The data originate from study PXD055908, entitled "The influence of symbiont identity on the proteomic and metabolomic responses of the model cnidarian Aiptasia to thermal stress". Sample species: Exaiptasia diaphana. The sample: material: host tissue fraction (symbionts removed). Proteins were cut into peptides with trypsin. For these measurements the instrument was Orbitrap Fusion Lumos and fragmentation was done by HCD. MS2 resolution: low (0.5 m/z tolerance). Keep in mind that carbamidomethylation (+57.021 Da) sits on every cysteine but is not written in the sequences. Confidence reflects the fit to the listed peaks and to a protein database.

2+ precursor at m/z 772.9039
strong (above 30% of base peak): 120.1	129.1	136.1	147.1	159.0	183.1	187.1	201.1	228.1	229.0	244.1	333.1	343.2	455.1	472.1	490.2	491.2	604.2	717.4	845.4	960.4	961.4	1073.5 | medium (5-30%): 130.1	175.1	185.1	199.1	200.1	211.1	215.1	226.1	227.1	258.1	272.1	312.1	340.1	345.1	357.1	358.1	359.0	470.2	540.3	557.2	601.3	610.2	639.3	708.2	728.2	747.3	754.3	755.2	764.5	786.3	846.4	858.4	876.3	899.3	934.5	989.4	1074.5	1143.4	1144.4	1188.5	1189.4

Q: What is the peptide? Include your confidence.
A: LNEDIDGAIISAWK
Match probability: 99%

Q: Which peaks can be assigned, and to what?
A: y1 at 147.1 | y2 at 333.1 | y4 at 491.2 | y5 at 604.2 | y6 at 717.4 | y8 at 845.4 | y9 at 960.4 | y10 at 1073.5 | y11 at 1188.5 | b2 at 228.1 | b3 at 357.1 | b4 at 472.1 | y1-18 at 129.1 | b2-17 at 211.1 | b3-17 at 340.1 | b4-17 at 455.1 | a2 at 200.1 | a5 at 557.2 | imm. W at 159.0 | y8 iso1 at 846.4 | y9 iso1 at 961.4 | y10 iso1 at 1074.5 | y11 iso1 at 1189.4

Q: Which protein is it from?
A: Alanine--tRNA ligase (A0A913XWS2), residues 797 to 810.